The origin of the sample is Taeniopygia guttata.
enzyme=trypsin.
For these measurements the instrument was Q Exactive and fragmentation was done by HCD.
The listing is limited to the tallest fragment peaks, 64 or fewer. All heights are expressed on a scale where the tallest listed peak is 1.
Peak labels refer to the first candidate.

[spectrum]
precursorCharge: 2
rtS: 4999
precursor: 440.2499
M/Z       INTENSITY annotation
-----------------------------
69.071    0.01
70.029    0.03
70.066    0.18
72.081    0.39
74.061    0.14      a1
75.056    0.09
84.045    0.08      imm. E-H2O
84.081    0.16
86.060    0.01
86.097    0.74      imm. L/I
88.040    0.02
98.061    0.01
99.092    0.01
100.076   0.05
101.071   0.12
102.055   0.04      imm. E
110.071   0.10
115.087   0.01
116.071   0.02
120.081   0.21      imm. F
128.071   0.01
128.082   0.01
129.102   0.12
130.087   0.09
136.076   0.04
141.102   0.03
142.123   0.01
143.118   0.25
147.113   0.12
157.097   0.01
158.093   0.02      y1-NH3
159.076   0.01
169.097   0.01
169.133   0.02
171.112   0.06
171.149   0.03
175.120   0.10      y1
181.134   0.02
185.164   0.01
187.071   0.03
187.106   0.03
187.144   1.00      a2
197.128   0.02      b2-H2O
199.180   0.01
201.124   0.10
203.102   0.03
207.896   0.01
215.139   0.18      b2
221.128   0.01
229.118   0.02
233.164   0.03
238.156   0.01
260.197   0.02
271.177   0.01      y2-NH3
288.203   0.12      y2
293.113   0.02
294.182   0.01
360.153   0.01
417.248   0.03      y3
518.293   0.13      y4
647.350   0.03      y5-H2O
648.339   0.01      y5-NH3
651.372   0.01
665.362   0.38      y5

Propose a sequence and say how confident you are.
{"TLFTELR": "firm"}

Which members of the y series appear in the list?
y1, y2, y3, y4 and y5.

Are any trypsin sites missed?
No missed cleavages.

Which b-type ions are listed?
b2.